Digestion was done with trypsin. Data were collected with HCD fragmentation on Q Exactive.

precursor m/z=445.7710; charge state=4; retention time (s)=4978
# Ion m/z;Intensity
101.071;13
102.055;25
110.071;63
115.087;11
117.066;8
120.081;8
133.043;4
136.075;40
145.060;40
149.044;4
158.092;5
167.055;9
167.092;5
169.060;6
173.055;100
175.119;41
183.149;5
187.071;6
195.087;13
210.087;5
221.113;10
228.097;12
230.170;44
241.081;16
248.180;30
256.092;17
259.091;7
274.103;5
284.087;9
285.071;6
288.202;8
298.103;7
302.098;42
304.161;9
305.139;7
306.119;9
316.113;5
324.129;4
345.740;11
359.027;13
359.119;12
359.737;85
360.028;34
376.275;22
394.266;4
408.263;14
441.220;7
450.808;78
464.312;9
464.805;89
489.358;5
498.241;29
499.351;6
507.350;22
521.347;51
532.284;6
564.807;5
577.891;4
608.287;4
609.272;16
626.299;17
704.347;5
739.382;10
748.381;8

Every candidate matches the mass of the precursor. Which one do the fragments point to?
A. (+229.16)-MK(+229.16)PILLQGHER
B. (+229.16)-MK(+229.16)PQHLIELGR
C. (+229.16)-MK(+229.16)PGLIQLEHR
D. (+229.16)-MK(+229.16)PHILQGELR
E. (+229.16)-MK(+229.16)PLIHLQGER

A, i.e. (+229.16)-MK(+229.16)PILLQGHER.

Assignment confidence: almost certain
Peak annotations:
- 101.071: Imm-Q
- 102.055: Imm-E
- 110.071: Imm-H
- 158.092: y1-NH3
- 175.119: y1
- 221.113: y3++
- 230.170: whole tag
- 304.161: y2
- 305.139: y5-NH3++
- 306.119: internal GHE-H2O
- 324.129: internal GHE
- 359.737: b2++
- 408.263: b3++
- 441.220: y3
- 464.805: b4++
- 498.241: y4
- 521.347: b5++
- 577.891: b6++
- 608.287: y5-H2O
- 609.272: y5-NH3
- 626.299: y5
- 739.382: y6